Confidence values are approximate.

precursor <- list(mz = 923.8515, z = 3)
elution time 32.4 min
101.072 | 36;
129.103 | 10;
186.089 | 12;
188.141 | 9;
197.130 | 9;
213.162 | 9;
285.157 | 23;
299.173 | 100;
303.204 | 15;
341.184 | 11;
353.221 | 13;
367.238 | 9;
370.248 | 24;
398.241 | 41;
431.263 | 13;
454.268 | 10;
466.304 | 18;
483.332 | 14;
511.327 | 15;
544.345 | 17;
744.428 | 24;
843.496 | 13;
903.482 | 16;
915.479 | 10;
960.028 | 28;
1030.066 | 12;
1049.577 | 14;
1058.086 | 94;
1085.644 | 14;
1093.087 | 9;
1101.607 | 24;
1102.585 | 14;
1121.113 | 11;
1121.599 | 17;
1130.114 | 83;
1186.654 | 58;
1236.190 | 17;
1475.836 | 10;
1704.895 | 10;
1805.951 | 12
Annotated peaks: 303.20 y3 +GVK; 431.26 y4 +Q; 544.35 y5 +L; 744.43 y7 +AE; 843.50 y8 +V; 1085.64 y10 +NK; 1475.84 y13 +YNL; 1704.90 y15 +ND; 1805.95 y16 +T; 903.48 y16^2+; 960.03 y17^2+ +L; 1058.09 y19^2+ +PV; 1101.61 y20^2+ +S; 1130.11 y21^2+ +G; 1186.65 y22^2+ +L; 1236.19 y23^2+ +V; 299.17 b3 +LGQ; 398.24 b4 +V; 511.33 b5 +L; 129.10 y1-18; 1049.58 y19-17^2+; 1093.09 y20-17^2+; 1121.11 y21-18^2+; 1121.60 y21-17^2+; 370.25 a4; 483.33 a5; 186.09 internal GQ; 197.13 internal PV; 213.16 internal VL; 285.16 internal GQV; 341.18 internal GSPV; 101.07 Imm-Q
Proposed sequence: LGQVLGSPVLTNDYNLNKVAELQGVK, probability 99%
PTMs: none; Formula: C123H205N33O39; Calculated monoisotopic mass: 2768.5072 Da; Error: +9.2 ppm; Explained intensity: 89%; Bonds covered: 15 of 25; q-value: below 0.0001; Protein match: PIN domain protein (DEACI_0696, A0A8S0XV71); Organism: Acididesulfobacillus acetoxydans; Measured neutral mass: 2768.533 Da; Residues the ladder does not order: L1-Q3, P8-V9, N12-D13, Y14-L16, N17-K18, A20-E21, G24-K26

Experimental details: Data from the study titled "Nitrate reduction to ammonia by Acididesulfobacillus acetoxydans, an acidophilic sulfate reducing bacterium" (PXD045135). The sample was prepared from Acididesulfobacillus acetoxydans. Recorded for this sample: strain: DSM 29876; material: cells; medium: anoxic basal medium with glycerol and yeast extract; time: mid-exponential phase; treatment: sulfate as electron acceptor (20 mM sulfate). Proteins were cut into peptides with trypsin. How were the spectra acquired? On Orbitrap Exploris 480, using HCD.